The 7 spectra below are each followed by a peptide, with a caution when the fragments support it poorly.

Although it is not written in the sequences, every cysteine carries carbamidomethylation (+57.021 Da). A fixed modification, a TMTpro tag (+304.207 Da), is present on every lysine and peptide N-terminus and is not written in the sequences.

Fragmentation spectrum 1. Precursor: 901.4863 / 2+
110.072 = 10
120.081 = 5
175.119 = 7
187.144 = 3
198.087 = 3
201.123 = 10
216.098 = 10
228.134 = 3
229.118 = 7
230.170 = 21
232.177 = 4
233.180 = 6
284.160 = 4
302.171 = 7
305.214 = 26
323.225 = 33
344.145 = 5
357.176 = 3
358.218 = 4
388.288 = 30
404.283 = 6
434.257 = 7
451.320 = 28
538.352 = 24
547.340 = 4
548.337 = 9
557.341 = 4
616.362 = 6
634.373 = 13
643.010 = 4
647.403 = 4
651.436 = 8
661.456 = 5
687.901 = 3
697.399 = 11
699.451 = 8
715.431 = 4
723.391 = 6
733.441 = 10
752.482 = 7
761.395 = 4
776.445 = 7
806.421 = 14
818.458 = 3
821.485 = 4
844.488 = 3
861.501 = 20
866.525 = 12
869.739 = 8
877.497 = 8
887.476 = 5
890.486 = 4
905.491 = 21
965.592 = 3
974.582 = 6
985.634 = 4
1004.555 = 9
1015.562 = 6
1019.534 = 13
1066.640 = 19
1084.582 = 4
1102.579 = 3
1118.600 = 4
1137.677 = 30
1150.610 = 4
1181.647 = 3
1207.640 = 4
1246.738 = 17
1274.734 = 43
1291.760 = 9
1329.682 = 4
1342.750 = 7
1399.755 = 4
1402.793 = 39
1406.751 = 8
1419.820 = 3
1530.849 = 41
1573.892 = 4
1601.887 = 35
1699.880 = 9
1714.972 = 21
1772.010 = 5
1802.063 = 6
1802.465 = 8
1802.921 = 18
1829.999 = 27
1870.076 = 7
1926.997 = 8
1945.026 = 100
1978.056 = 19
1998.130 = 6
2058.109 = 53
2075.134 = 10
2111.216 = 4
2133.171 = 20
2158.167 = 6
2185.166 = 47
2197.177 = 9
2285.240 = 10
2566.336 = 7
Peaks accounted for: nothing assigned
Candidates: unidentified

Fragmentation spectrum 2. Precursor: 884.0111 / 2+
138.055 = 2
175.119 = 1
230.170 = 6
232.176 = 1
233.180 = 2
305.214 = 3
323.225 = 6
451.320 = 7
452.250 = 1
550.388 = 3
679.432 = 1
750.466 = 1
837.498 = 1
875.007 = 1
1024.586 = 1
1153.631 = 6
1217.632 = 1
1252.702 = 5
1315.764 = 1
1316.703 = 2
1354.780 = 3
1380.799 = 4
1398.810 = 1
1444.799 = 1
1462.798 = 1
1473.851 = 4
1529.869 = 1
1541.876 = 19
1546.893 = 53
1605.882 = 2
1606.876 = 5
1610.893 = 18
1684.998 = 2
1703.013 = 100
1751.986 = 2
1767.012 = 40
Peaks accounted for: nothing assigned
Candidates: not identified

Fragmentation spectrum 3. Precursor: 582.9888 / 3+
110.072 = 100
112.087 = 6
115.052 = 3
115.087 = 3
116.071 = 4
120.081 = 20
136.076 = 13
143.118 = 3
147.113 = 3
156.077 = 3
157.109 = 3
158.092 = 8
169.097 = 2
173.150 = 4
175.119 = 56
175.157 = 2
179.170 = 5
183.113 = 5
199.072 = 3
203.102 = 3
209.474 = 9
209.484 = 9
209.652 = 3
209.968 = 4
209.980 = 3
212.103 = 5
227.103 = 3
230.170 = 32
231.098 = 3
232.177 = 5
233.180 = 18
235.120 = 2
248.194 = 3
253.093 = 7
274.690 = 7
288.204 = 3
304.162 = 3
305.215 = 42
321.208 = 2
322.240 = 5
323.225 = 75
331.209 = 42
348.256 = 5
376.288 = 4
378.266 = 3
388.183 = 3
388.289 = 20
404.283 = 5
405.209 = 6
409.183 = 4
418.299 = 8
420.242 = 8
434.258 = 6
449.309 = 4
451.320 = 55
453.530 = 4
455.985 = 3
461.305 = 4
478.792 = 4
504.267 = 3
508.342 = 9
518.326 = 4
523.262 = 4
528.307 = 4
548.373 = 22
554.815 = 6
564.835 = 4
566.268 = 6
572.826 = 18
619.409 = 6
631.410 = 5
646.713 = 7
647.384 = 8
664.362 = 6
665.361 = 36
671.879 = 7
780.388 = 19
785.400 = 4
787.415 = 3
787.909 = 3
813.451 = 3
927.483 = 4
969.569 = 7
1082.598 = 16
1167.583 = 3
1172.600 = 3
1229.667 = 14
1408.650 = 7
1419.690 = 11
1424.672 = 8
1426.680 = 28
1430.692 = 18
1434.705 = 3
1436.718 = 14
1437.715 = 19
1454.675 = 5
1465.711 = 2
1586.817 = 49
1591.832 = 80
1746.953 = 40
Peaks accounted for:
- imm. R-NH3, 112.087
- imm. F, 120.081
- y(1)-H2O, 157.109
- y(1)-NH3, 158.092
- y(1), 175.119
- y(2), 304.162
- intact tag, 305.215
- y(3)-NH3, 388.183
- y(3), 405.209
- b(1), 420.242
- y(8)²⁺, 664.362
- y(5), 665.361
- b(6)²⁺, 671.879
- y(6), 780.388
- b(4), 1082.598
- b(5), 1229.667
- precursor, 1746.953
Candidates: {"DKDDFITER": "near certain, 98%"}
Modified residues: only the fixed ones | Formula: C64[13C]14H125N15[15N]4O25 | Share of listed intensity explained: 24% | Protein: GTPase-activating protein and VPS9 domain-containing protein 1 (GAPVD1, A0A9F5IJP3) | Residues the ladder does not order: K2-D3

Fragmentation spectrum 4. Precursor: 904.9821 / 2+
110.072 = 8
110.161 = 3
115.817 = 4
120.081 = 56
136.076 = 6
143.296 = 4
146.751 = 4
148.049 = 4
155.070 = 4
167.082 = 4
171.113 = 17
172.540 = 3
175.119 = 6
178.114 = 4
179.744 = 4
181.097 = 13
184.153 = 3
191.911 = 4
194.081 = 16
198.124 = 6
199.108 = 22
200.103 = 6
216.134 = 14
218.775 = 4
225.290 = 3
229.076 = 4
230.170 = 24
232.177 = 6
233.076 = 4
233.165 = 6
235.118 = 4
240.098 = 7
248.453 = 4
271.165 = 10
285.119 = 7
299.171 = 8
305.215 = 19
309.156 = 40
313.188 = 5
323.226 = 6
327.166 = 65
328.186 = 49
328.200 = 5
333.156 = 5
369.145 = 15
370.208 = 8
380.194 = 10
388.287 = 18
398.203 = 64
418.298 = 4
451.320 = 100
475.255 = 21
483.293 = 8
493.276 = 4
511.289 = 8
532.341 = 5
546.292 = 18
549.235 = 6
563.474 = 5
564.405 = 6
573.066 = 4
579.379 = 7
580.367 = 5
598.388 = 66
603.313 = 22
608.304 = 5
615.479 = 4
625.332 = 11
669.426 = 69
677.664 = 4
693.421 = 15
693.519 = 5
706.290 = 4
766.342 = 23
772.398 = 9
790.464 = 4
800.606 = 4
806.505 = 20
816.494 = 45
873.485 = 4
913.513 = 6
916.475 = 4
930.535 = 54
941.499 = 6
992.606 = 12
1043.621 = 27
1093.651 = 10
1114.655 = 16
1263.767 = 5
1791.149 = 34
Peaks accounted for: nothing assigned
Candidates: unassigned

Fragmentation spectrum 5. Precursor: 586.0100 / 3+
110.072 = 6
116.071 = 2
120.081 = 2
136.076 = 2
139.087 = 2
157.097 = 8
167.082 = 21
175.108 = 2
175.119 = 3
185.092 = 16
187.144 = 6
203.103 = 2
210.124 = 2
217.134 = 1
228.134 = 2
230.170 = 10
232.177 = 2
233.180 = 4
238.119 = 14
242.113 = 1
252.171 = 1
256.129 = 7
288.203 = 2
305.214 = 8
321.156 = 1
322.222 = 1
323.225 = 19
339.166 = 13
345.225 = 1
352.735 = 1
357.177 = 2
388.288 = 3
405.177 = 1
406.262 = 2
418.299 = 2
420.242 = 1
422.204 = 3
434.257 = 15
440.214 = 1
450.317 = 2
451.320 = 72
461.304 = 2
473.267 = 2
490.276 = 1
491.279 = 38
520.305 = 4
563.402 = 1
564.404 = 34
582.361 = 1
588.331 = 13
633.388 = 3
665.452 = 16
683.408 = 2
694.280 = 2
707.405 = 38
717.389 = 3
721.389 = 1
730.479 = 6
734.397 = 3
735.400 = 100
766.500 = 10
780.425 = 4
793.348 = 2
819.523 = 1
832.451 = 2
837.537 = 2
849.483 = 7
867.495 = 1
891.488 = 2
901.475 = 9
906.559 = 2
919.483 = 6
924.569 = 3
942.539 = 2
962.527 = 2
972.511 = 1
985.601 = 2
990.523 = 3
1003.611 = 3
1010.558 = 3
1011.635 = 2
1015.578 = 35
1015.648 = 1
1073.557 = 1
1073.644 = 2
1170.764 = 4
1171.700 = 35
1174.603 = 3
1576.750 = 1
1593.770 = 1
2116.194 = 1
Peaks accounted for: nothing assigned
Candidates: not identified

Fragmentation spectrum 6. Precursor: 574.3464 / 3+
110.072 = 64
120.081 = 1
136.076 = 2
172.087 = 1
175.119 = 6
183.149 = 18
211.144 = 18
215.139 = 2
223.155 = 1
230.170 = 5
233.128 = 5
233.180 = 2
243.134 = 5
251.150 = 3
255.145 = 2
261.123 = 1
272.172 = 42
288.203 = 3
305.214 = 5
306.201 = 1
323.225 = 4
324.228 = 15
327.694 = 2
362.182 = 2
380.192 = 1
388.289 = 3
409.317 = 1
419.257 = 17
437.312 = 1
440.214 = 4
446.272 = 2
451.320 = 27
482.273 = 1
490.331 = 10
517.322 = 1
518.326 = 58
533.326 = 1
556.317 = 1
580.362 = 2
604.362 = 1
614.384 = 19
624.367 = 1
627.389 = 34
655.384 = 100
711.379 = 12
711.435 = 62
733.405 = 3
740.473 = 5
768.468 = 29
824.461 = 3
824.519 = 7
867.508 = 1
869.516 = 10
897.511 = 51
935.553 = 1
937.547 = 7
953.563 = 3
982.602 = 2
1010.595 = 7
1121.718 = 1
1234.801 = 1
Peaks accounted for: nothing assigned
Candidates: not identified

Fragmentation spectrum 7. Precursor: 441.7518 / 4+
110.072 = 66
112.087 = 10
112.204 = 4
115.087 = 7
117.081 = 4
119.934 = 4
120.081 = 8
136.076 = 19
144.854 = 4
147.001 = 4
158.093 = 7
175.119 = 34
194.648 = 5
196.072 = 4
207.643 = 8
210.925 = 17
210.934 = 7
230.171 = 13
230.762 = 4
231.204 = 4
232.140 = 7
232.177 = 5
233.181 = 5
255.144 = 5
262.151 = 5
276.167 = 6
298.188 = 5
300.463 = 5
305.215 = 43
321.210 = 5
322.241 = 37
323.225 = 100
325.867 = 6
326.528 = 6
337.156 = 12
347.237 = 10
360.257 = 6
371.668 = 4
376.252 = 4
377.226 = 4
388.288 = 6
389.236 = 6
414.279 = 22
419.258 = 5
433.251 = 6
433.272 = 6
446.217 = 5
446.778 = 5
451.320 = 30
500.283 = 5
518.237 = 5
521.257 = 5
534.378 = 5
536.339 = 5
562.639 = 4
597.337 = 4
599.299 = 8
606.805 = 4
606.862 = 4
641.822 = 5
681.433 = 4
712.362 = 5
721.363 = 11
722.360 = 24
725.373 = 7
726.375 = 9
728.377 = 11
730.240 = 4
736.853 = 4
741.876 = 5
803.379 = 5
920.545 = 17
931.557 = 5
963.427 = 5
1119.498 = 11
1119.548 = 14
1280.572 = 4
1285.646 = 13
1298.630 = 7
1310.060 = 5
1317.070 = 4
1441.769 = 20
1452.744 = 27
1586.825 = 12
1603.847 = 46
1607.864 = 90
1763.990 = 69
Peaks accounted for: nothing assigned
Candidates: unidentified

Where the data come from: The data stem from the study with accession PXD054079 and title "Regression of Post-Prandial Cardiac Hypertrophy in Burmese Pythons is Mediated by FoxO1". The sample was obtained from Python bivittatus. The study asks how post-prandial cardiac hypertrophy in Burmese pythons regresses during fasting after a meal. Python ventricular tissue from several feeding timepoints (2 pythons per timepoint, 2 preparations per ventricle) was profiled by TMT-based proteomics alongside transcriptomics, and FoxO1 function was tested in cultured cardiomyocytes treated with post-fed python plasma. Cleavage enzyme: trypsin. The peptides were measured on Q Exactive HF-X. Fragment m/z values are singly charged equivalents where a charge could be assigned, and as recorded otherwise.